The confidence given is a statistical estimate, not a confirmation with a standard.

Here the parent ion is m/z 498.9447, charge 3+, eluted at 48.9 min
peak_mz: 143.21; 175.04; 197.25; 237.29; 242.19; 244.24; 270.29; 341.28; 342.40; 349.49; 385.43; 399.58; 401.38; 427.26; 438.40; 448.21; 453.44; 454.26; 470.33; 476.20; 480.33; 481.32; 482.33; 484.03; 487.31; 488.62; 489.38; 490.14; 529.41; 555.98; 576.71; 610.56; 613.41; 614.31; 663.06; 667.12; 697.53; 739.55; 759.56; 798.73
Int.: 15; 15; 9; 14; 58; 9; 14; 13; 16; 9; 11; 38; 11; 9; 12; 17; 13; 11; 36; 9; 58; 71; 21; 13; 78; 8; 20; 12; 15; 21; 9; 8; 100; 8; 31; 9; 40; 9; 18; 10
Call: [Carbamidomethyl]-LVDIKGDPIPNEK, probability 0.70; something unlisted, probability 0.30
Neutral mass: 1493.812 Da
Ion assignments: y4 = 487.31 | y4++ = 244.24 | y6 = 697.53 | y6++ = 349.49 | y10++ = 555.98 | y11++ = 613.41 | y12++ = 663.06 | b2 = 270.29 | b3 = 385.43 | b6++ = 342.40 | b7++ = 399.58 | b8++ = 448.21 | b11++ = 610.56 | b4-H2O = 480.33 | a1 = 143.21 | a2 = 242.19 | y4-NH3 or a4 = 470.33

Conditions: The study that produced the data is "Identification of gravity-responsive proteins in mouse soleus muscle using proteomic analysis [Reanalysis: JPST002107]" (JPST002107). Species: Mus musculus. Digestion enzyme: trypsin. MS instrument: LTQ Orbitrap Elite. Fragments were measured at unit resolution, so match them within 0.5 m/z.